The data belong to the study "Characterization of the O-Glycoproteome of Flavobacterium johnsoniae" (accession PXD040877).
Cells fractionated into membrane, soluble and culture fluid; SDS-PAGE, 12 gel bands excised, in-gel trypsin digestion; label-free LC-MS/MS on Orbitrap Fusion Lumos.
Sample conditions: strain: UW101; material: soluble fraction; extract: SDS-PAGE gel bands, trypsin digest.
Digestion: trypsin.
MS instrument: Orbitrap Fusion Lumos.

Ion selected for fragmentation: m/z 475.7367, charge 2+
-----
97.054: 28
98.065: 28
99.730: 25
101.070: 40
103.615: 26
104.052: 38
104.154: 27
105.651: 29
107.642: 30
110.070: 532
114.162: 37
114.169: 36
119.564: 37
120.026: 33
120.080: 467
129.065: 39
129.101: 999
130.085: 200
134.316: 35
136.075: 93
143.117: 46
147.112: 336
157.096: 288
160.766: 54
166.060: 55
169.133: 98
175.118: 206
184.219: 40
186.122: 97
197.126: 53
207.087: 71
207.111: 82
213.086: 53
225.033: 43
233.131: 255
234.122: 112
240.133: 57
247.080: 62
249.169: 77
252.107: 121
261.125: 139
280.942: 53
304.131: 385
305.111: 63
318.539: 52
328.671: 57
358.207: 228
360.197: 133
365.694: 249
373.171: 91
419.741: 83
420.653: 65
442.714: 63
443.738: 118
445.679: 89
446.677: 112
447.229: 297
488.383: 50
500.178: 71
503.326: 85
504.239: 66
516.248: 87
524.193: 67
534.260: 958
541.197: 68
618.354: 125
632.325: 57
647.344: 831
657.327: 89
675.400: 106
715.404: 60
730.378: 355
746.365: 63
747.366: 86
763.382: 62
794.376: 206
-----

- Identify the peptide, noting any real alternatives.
  GVM[Oxidation]LSSGQR
Estimated confidence: 0.99
Other candidates: -

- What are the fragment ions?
  - imm(Q), 101.070
- imm(M), 104.052
- a2+, 129.101
- b2+, 157.096
- y1+, 175.118
- int M[Oxidation]L-CO, 233.131
- b3-CH4SO+, 240.133
- int M[Oxidation]L, 261.125
- b3+, 304.131
- y3+, 360.197
- precursor-CH4SO++, 443.738
- y4+, 447.229
- y5-H2O+, 516.248
- y5+, 534.260
- y6+, 647.344
- y7-CH4SO+, 730.378
- y7+, 794.376

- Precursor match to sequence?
  The m/z calculates to 475.7398, so the error is -6.6 ppm.

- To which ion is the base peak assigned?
  m/z 129.101 corresponds to a2+, i.e. the first 2 residues (GV), charge 1+, minus CO.

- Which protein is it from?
  ABC transporter, transmembrane region (Fjoh_4668, A5FAV1), residues 477 to 485.

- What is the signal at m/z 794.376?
  Ion: y7+. m/z: 794.376. Corresponds to the last 7 residues (MLSSGQR), charge 1+.